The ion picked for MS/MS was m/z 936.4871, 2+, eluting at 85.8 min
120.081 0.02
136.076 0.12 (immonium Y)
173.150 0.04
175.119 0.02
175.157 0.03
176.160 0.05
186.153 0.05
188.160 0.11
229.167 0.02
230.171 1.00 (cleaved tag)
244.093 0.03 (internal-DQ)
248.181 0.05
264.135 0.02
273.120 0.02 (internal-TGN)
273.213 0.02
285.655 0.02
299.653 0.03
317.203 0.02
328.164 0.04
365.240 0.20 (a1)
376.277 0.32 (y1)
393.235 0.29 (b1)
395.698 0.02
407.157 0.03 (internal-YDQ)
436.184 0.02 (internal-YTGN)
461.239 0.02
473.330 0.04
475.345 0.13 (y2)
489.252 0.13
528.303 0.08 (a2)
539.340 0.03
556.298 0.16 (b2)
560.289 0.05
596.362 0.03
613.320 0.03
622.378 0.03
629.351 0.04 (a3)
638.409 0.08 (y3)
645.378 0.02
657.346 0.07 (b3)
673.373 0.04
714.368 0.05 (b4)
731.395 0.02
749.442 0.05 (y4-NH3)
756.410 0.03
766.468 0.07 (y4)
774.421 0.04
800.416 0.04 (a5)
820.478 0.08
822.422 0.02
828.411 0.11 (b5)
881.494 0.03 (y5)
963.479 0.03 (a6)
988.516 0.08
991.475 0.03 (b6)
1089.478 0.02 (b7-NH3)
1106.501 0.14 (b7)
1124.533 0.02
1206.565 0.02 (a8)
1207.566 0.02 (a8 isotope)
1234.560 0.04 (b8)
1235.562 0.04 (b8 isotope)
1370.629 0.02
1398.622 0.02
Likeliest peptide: [+229.1629]-YYTGNYDQYVK[+229.1629] [very strong, 99%]
Modifications: a TMT 6/10/11-plex tag on the N-terminus and a TMT 6/10/11-plex tag on K11
Theoretical neutral mass: 1870.9507 Da
Error: +4.8 ppm
Share of listed intensity explained: 72%
Backbone bonds with an ion: 10 of 10
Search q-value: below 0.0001
Protein match: ATP-binding cassette sub-family F member 2 (Abcf2, Q99LE6)
Protein's organism: Mus musculus
Observed mass: 1870.960 Da
Residues whose order the peaks leave open: none
Probable second peptide in the scan: [+229.1629]-GSDALTVDPTM[+15.9949]YK[+229.1629] (2+), giving b3 489.252, y2 539.340, b4 560.289, b5 673.373, b6 774.421, b8 988.516

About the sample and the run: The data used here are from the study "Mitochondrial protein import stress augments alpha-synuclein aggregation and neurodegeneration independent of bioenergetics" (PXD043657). Taxonomy: Mus musculus. Recorded for this sample: material: spinal cord, Triton X-100 insoluble fraction; extract: 0.5% Triton X-100 insoluble fraction. The peptides come from proteins digested with trypsin. The mass spectrometer was Orbitrap Fusion Lumos.